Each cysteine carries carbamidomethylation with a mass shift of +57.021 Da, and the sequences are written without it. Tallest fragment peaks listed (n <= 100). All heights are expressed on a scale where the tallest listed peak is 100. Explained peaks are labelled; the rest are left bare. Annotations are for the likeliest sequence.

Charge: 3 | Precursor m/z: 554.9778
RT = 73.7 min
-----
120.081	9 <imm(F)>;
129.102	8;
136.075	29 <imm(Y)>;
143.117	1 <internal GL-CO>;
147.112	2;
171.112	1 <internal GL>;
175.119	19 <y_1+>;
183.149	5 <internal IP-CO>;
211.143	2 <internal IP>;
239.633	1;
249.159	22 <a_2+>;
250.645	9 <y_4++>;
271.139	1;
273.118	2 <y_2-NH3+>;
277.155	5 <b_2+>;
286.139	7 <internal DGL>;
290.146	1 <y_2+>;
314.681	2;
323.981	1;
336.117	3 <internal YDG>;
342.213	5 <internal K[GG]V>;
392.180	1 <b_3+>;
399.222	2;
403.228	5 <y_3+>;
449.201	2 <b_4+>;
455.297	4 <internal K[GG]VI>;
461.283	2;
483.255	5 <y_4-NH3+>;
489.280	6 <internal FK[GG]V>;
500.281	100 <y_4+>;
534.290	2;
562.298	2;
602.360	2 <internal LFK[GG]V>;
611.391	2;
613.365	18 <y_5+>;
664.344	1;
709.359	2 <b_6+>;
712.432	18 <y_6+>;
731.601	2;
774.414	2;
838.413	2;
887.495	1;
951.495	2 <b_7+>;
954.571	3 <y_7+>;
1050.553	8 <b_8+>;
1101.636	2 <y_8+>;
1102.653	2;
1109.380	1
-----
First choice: LYDGLFK[GG]VIPLDR
Match probability: 0.99
Also possible: none found
Formula: C78H123N19O21 | Theoretical neutral mass: 1661.9141 Da | Protein: DNA damage-binding protein 1 (Ddb1, Q3U1J4) | Location: 135-147 | Species: Mus musculus | Residues whose order the peaks leave open: L1-Y2

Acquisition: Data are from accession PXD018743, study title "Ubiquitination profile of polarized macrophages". Taxon: Mus musculus. Conditions of this sample: material: macrophages; treatment: vehicle (PBS); extract: K-ε-GG ubiquitin remnant peptide enrichment. The digest was prepared with trypsin. Instrument: Q Exactive, HCD.